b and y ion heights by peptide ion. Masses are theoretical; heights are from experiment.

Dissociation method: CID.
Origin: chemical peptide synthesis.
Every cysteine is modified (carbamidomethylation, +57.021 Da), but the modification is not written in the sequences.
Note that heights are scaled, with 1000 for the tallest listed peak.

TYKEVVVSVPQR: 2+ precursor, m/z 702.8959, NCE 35
265.118, 18 (b2)
303.178, 8 (y2)
343.203, 3 (y6++)
360.700, 1 (b6++)
393.213, 64 (b3)
400.230, 628 (y3)
410.234, 2 (b7++)
442.272, 5 (y8++)
499.299, 327 (y4)
503.284, 6 (b9++)
522.256, 296 (b4)
551.811, 1 (b10++)
570.840, 749 (y10++)
586.331, 815 (y5)
615.840, 8 (b11++)
621.324, 367 (b5)
652.372, 40 (y11++)
685.399, 1000 (y6)
720.393, 308 (b6)
784.468, 881 (y7)
819.461, 439 (b7)
883.536, 614 (y8)
906.493, 223 (b8)
1005.562, 366 (b9)
1012.579, 629 (y9)
1102.614, 8 (b10)
1140.674, 75 (y10)
1230.673, 28 (b11)
1303.737, 1 (y11)

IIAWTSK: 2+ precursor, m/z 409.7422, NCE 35
147.113, 12 (y1)
227.175, 291 (b2)
234.145, 10 (y2)
261.140, 7 (y4++)
298.213, 23 (b3)
335.193, 13 (y3)
353.200, 17 (y6++)
484.292, 9 (b4)
521.272, 47 (y4)
585.340, 6 (b5)
592.309, 1000 (y5)
672.372, 8 (b6)
705.393, 66 (y6)

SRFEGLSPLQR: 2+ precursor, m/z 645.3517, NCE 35
244.140, 93 (b2)
289.140, 4 (b5++)
303.178, 36 (y2)
345.682, 8 (b6++)
357.219, 34 (y6++)
389.198, 6 (b7++)
391.209, 46 (b3)
416.262, 33 (y3)
437.725, 36 (b8++)
450.251, 6 (y8++)
494.267, 20 (b9++)
513.314, 298 (y4)
520.251, 453 (b4)
523.785, 10 (y9++)
558.296, 45 (b10++)
577.273, 79 (b5)
600.346, 876 (y5)
690.357, 237 (b6)
713.430, 327 (y6)
770.452, 1000 (y7)
777.389, 324 (b7)
874.442, 11 (b8)
899.495, 212 (y8)
987.526, 177 (b9)
1046.563, 389 (y9)
1115.584, 270 (b10)

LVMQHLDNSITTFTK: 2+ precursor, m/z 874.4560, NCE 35
248.160, 24 (y2)
344.200, 15 (b3)
395.229, 125 (y3)
399.224, 6 (y7++)
419.218, 7 (b7++)
456.245, 5 (y8++)
472.259, 37 (b4)
476.239, 18 (b8++)
496.277, 130 (y4)
519.755, 11 (b9++)
570.301, 6 (y10++)
576.298, 145 (b10++)
597.324, 303 (y5)
609.318, 255 (b5)
626.821, 16 (b11++)
638.830, 442 (y11++)
677.345, 38 (b12++)
702.859, 69 (y12++)
710.408, 112 (y6)
722.402, 316 (b6)
750.879, 165 (b13++)
768.380, 1000 (y13++)
797.440, 144 (y7)
801.403, 121 (b14++)
817.914, 166 (y14++)
837.429, 254 (b7)
911.483, 280 (y8)
951.472, 97 (b8)
1026.510, 673 (y9)
1038.504, 65 (b9)
1139.594, 583 (y10)
1151.588, 129 (b10)
1252.635, 88 (b11)
1276.653, 535 (y11)
1353.683, 49 (b12)
1404.712, 45 (y12)
1500.752, 59 (b13)
1535.752, 36 (y13)
1601.799, 36 (b14)

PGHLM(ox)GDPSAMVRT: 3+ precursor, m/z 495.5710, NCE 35
155.081, 1 (b2)
188.121, 1 (y3++)
203.116, 14 (b4++)
253.641, 34 (y4++)
276.167, 98 (y2)
276.634, 98 (b5++)
289.160, 28 (y5++)
292.140, 21 (b3)
305.144, 7 (b6++)
362.658, 813 (b7++)
375.235, 264 (y3)
381.202, 1000 (y7++)
405.224, 79 (b4)
411.184, 50 (b8++)
438.716, 63 (y8++)
454.700, 279 (b9++)
467.227, 73 (y9++)
506.276, 343 (y4)
540.744, 62 (y10++)
552.260, 25 (b5)
555.739, 121 (b11++)
577.313, 288 (y5)
597.286, 20 (y11++)
605.273, 26 (b12++)
609.281, 18 (b6)
664.345, 98 (y6)
683.324, 74 (b13++)
694.326, 4 (y13++)
724.308, 557 (b7)
761.397, 241 (y7)
821.361, 5 (b8)
876.424, 6 (y8)
908.393, 22 (b9)
933.446, 13 (y9)
979.430, 39 (b10)
1080.481, 1 (y10)
1110.471, 3 (b11)

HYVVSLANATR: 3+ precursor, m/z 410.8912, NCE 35
174.106, 4 (y3++)
175.119, 35 (y1)
200.603, 5 (b3++)
231.127, 144 (y4++)
250.137, 14 (b4++)
266.646, 218 (y5++)
276.167, 215 (y2)
293.653, 41 (b5++)
301.130, 13 (b2)
323.188, 127 (y6++)
347.204, 268 (y3)
350.195, 302 (b6++)
366.704, 73 (y7++)
385.713, 740 (b7++)
400.198, 37 (b3)
416.238, 5 (y8++)
442.735, 192 (b8++)
461.247, 1000 (y4)
465.772, 15 (y9++)
478.253, 253 (b9++)
499.266, 111 (b4)
528.777, 38 (b10++)
532.284, 363 (y5)
547.304, 10 (y10++)
586.298, 246 (b5)
645.368, 24 (y6)
699.382, 488 (b6)
732.400, 18 (y7)
770.420, 103 (b7)
831.468, 1 (y8)
884.462, 6 (b8)

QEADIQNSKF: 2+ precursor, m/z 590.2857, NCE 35
166.086, 29 (y1)
258.108, 126 (b2)
294.181, 196 (y2)
312.161, 170 (y5++)
329.146, 75 (b3)
368.703, 20 (y6++)
381.213, 395 (y3)
426.217, 233 (y7++)
444.173, 86 (b4)
461.735, 170 (y8++)
495.256, 757 (y4)
507.746, 210 (b9++)
526.256, 26 (y9++)
557.257, 144 (b5)
623.315, 1000 (y5)
685.315, 107 (b6)
736.399, 594 (y6)
799.358, 59 (b7)
851.426, 366 (y7)
886.390, 145 (b8)
922.463, 461 (y8)
1014.485, 46 (b9)
1051.505, 31 (y9)

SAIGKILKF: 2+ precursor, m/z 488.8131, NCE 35
159.076, 82 (b2)
166.086, 95 (y1)
229.142, 1 (b5++)
272.160, 76 (b3)
294.181, 150 (y2)
324.726, 20 (y5++)
329.182, 26 (b4)
342.226, 2 (b7++)
353.237, 23 (y6++)
406.274, 84 (b8++)
407.265, 80 (y3)
409.779, 1000 (y7++)
445.297, 103 (y8++)
457.277, 55 (b5)
520.349, 66 (y4)
570.361, 107 (b6)
648.444, 57 (y5)
683.445, 456 (b7)
705.466, 546 (y6)
811.540, 168 (b8)
818.550, 228 (y7)
889.587, 5 (y8)

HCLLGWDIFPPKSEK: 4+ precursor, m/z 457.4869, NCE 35
147.113, 10 (y1)
182.097, 3 (y3++)
196.783, 12 (y5+++)
206.094, 2 (b3++)
229.134, 20 (y6+++)
246.145, 9 (y4++)
262.636, 171 (b4++)
276.155, 5 (y2)
278.157, 4 (y7+++)
291.147, 58 (b5++)
298.097, 35 (b2)
315.852, 6 (y8+++)
343.198, 65 (y6++)
354.194, 79 (y9+++)
363.187, 12 (y3)
384.187, 365 (b6++)
411.181, 335 (b3)
416.220, 165 (y10+++)
416.732, 382 (y7++)
435.228, 271 (y11+++)
441.700, 82 (b7++)
473.274, 128 (y8++)
491.282, 5 (y4)
498.242, 38 (b8++)
524.265, 209 (b4)
530.787, 1000 (y9++)
560.945, 49 (b14+++)
581.286, 241 (b5)
588.335, 8 (y5)
620.303, 15 (b10++)
623.827, 198 (y10++)
652.338, 965 (y11++)
668.829, 5 (b11++)
685.388, 27 (y6)
708.880, 9 (y12++)
767.366, 23 (b6)
776.392, 2 (b13++)
832.456, 4 (y7)
840.914, 1 (b14++)
882.393, 15 (b7)
945.540, 1 (y8)
995.477, 1 (b8)

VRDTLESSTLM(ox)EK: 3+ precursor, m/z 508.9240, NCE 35
147.113, 16 (y1)
186.106, 19 (b3++)
212.099, 14 (y3++)
236.629, 22 (b4++)
256.177, 23 (b2)
268.641, 26 (y4++)
276.155, 90 (y2)
293.171, 122 (b5++)
319.165, 132 (y5++)
357.693, 505 (b6++)
362.681, 168 (y6++)
371.204, 33 (b3)
401.209, 508 (b7++)
406.197, 832 (y7++)
423.191, 427 (y3)
444.725, 468 (b8++)
470.718, 315 (y8++)
472.251, 245 (b4)
495.249, 699 (b9++)
527.260, 16 (y9++)
536.275, 1000 (y4)
551.791, 417 (b10++)
585.336, 460 (b5)
625.308, 240 (b11++)
635.298, 115 (y11++)
637.323, 770 (y5)
689.830, 193 (b12++)
713.348, 49 (y12++)
714.378, 609 (b6)
724.355, 374 (y6)
801.410, 135 (b7)
811.387, 487 (y7)
888.442, 80 (b8)
940.429, 80 (y8)
989.490, 9 (b9)

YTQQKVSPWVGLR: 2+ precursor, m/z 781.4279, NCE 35
265.118, 8 (b2)
288.203, 3 (y2)
345.224, 76 (y3)
364.216, 2 (y6++)
393.177, 28 (b3)
418.219, 5 (b7++)
444.293, 29 (y4)
457.266, 4 (y8++)
466.745, 6 (b8++)
521.235, 114 (b4)
521.314, 114 (y9++)
585.343, 27 (y10++)
609.319, 5 (b10++)
630.372, 23 (y5)
637.830, 6 (b11++)
649.330, 136 (b5)
649.372, 136 (y11++)
694.372, 4 (b12++)
699.896, 111 (y12++)
727.425, 428 (y6)
748.399, 566 (b6)
814.457, 1000 (y7)
835.431, 145 (b7)
913.525, 783 (y8)
932.484, 7 (b8)
1041.620, 292 (y9)
1118.563, 16 (b9)
1169.679, 152 (y10)
1217.631, 68 (b10)
1274.653, 5 (b11)
1297.738, 16 (y11)
1387.737, 42 (b12)
1398.785, 3 (y12)

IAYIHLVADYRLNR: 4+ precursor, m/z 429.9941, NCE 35
145.085, 1 (y2++)
175.119, 1 (y1)
185.128, 84 (b2)
186.787, 5 (y4+++)
241.142, 1 (y5+++)
279.484, 1 (y6+++)
279.677, 1 (y4++)
289.162, 1 (y2)
299.671, 15 (b5++)
303.163, 6 (y7+++)
336.186, 1 (y8+++)
348.192, 11 (b3)
356.213, 9 (b6++)
361.209, 734 (y5++)
373.880, 10 (y9+++)
402.246, 4 (y3)
405.747, 29 (b7++)
418.722, 4 (y6++)
419.567, 54 (y10+++)
439.243, 2 (b11+++)
441.266, 2 (b8++)
454.241, 20 (y7++)
457.261, 53 (y11+++)
461.276, 2 (b4)
498.779, 154 (b9++)
503.775, 34 (y8++)
511.616, 1000 (y12+++)
535.295, 852 (y13+++)
558.347, 1 (y4)
560.317, 50 (y9++)
580.311, 1 (b10++)
598.335, 12 (b5)
628.847, 47 (y10++)
685.389, 12 (y11++)
711.419, 4 (b6)
721.410, 1 (y5)
766.920, 1 (y12++)
810.487, 5 (b7)
881.524, 1 (b8)